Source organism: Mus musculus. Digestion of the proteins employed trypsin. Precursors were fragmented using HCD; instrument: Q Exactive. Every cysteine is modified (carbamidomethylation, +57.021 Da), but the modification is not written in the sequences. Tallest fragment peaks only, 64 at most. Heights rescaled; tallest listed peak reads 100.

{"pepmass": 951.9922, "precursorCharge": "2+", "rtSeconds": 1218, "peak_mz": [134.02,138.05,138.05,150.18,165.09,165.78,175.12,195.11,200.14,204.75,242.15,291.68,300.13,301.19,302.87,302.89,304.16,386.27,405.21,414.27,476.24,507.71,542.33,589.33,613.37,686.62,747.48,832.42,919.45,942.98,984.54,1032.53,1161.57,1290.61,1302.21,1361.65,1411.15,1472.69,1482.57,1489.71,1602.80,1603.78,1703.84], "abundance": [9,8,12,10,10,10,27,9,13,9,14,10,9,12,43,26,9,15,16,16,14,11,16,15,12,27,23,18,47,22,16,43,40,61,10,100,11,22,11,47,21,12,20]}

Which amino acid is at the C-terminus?
Arginine, R.

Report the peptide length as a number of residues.
17 amino acid residues.

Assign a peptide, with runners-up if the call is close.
{"KATLQAEQ[+0.9840]LSNELATER": "firm"}

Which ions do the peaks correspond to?
175.12 y1, 200.14 b2, 242.15 internal LQ, 301.19 b3, 304.16 y2, 386.27 a4, 405.21 y3, 414.27 b4, 476.24 y4, 542.33 b5, 589.33 y5, 613.37 b6, 832.42 y7, 919.45 y8, 942.98 precursor-H2O^2+, 984.54 b9, 1032.53 y9, 1161.57 y10, 1290.61 y11, 1361.65 y12, 1472.69 y13-NH3, 1489.71 y13, 1602.80 y14, 1703.84 y15

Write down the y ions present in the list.
y1, y2, y3, y4, y5, y7, y8, y9, y10, y11, y12, y13, y14 and y15.